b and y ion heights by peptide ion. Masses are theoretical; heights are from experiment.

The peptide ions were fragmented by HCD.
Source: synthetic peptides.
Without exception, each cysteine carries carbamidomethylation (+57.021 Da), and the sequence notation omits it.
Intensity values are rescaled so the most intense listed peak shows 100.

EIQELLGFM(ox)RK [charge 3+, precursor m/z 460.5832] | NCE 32
147.113;5 (y_1)
243.134;21 (b_2)
299.163;5 (y_4^2)
303.214;5 (y_2)
327.673;43 (y_5^2)
371.193;19 (b_3)
384.215;61 (y_6^2)
440.757;34 (y_7^2)
450.249;12 (y_3)
500.235;2 (b_4)
505.279;36 (y_8^2)
569.308;27 (y_9^2)
597.318;15 (y_4)
625.850;2 (y_10^2)
654.339;100 (y_5)
767.423;34 (y_6)
880.507;15 (y_7)
1009.550;3 (y_8)

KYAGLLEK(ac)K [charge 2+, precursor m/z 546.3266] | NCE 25
147.113;9 (y_1)
292.166;18 (b_2)
317.218;39 (y_2)
363.203;8 (b_3)
420.224;2 (b_4)
446.261;9 (y_3)
533.308;10 (b_5)
559.345;13 (y_4)
646.392;6 (b_6)
672.429;3 (y_5)
729.451;26 (y_6)
775.435;25 (b_7)
800.488;85 (y_7)
945.540;15 (b_8)
963.551;100 (y_8)

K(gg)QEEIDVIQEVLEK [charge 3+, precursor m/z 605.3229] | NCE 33
147.113;11 (y_1)
276.155;15 (y_2)
371.204;16 (b_2)
373.208;4 (y_6^2)
389.239;24 (y_3)
429.204;14 (b_6^2)
429.750;12 (y_7^2)
488.308;19 (y_4)
500.246;11 (b_3)
599.309;10 (b_9^2)
617.350;41 (y_5)
629.289;37 (b_4)
663.830;5 (b_10^2)
742.373;22 (b_5)
745.409;100 (y_6)
857.400;85 (b_6)
858.493;42 (y_7)
956.468;70 (b_7)
1069.552;9 (b_8)
1072.589;11 (y_9)

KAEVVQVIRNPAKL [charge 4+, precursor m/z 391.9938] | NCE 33
132.102;12 (y_1)
200.139;26 (b_2)
214.647;6 (y_4^2)
260.197;33 (y_2)
328.192;1 (b_6^2)
329.182;24 (b_3)
331.234;1 (y_3)
349.719;7 (y_6^2)
406.261;17 (y_7^2)
428.250;100 (b_4)
455.795;22 (y_8^2)
512.319;3 (b_9^2)
519.825;8 (y_9^2)
527.319;21 (b_5)
569.359;3 (y_10^2)
655.377;3 (b_6)
698.431;4 (y_6)
811.515;6 (y_7)